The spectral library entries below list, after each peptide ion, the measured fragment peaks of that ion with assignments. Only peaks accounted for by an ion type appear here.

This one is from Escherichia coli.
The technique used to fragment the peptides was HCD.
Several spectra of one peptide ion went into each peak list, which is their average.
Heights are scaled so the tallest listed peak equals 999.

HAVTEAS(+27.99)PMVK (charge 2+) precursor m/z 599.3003
129.1022		999 y_1-H2O
130.0862		289 y_1-NH3
147.1126		451 y_1
181.1087		366 a_2
209.1033		705 b_2
246.1816		159 y_2
290.1602		297 b_3-H2O
308.1704		109 b_3
474.2734		137 y_4
538.2665		81 b_5
890.4347		121 y_8
952.4175		119 b_9
989.5029		203 y_9
1060.5355		108 y_10
P(correct): 0.90
Competing matches: HAVT(+27.99)EASPMVK 0.10

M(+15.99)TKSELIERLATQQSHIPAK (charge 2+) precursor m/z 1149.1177
129.1023		99 y_1-H2O
130.0865		76 y_1-NH3
147.1129		198 y_1
218.1502		109 y_2
268.1653		32 internal-LAT-H2O
286.1765		51 internal-LAT
297.1919		45 y_3-H2O
315.2027		999 y_3
338.1821		30 internal-SHI
414.2354		29 internal-LATQ
428.2877		122 y_4
466.2394		34 internal-QSHI
531.7898		37 y_10-H2O^2
540.7914		91 y_10^2
565.3469		35 y_5
588.3304		140 y_11-H2O^2
597.3362		763 y_11^2
652.3779		133 y_6
763.4097		46 y_7-NH3
780.4352		141 y_7
891.4669		30 y_8-NH3
908.4958		79 y_8
1009.5495		98 y_9
P(correct): 0.99

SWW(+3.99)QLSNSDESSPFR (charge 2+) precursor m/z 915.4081
175.1199		206 y_1
246.1242		407 a_2
274.1185		752 b_2
419.2402		308 y_3
464.1932		173 b_3
506.2731		89 y_4
592.2520		103 b_4
593.3094		97 y_5
705.3373		133 b_5
722.3474		130 y_6
837.3719		96 y_7
924.4050		173 y_8
1038.4397		342 y_9
1125.4814		999 y_10
1238.5690		646 y_11
1349.5962		149 y_12-NH3
1366.6200		222 y_12
P(correct): 0.98

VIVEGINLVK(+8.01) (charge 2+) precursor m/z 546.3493
102.0550		32 imm. E
137.1161		78 y_1-H2O
155.1266		120 y_1
185.1643		999 a_2
254.1946		105 y_2
282.1439		44 internal-EGI-H2O
285.1548		231 internal-GIN
286.1388		160 internal-VEG
300.1544		38 internal-EGI
327.2015		87 internal-NLV
341.2172		27 internal-INL
367.2784		62 y_3
398.2385		92 internal-GINL
414.1971		88 internal-EGIN
464.2946		35 y_4-NH3
481.3209		87 y_4
651.4261		96 y_6
762.4577		23 y_7-H2O
780.4683		78 y_7
879.5362		72 y_8
P(correct): 0.99